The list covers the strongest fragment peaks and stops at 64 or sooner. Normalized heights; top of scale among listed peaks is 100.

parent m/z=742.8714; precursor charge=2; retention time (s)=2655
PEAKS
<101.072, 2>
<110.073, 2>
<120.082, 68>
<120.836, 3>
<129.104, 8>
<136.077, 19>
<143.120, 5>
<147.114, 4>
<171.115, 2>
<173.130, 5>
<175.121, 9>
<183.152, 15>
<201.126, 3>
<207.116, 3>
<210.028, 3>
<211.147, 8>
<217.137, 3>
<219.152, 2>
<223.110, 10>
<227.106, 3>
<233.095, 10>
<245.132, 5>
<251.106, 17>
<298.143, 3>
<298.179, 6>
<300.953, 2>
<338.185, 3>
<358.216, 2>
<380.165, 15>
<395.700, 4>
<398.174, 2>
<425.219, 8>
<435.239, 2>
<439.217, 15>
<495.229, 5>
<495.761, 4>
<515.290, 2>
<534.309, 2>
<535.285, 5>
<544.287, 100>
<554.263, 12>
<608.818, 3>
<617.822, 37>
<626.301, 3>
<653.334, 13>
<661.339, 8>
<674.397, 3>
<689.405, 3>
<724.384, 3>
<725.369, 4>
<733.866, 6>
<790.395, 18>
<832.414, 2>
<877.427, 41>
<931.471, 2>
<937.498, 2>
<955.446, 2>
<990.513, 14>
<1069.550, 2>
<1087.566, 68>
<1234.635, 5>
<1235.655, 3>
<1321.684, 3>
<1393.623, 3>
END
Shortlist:
1) YSFPISHVESYR 99%
Theoretical neutral mass: 1483.7096 Da; Mass error: +12.6 ppm; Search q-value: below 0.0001; Precursor neutral mass: 1483.728 Da; Order not shown by the fragments: none
Explained peaks: immonium H at 110.07 | immonium F at 120.08 | immonium Y at 136.08 | IS-CO internal at 173.13 | y_1 at 175.12 | PI-CO internal at 183.15 | IS internal at 201.13 | PI internal at 211.15 | FP-CO internal at 217.14 | a_2 at 223.11 | b_2-H2O at 233.10 | FP internal at 245.13 | b_2 at 251.11 | PIS internal at 298.18 | y_2 at 338.19 | FPI internal at 358.22 | b_3-H2O at 380.17 | y_6(2+) at 395.70 | b_3 at 398.17 | y_3 at 425.22 | PISH internal at 435.24 | y_7(2+) at 439.22 | b_4 at 495.23 | y_8(2+) at 495.76 | PISHV internal at 534.31 | y_9-H2O(2+) at 535.29 | y_9(2+) at 544.29 | y_4 at 554.26 | y_10-H2O(2+) at 608.82 | y_10(2+) at 617.82 | y_5 at 653.33 | y_11(2+) at 661.34 | precursor-H2O(2+) at 733.87 | y_6 at 790.40 | b_7 at 832.41 | y_7 at 877.43 | b_8 at 931.47 | y_8 at 990.51 | y_9-H2O at 1069.55 | y_9 at 1087.57 | y_10 at 1234.64

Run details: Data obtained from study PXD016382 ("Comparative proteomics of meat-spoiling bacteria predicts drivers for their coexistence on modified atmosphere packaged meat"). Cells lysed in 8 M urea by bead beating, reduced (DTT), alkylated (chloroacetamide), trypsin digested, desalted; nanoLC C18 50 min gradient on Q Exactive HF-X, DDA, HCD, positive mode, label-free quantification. Sample conditions: material: bacterial cells; medium: meat simulation medium; time: exponential growth phase. Peptides were produced with trypsin as the protease. Instrument: Q Exactive HF-X; fragmentation: HCD.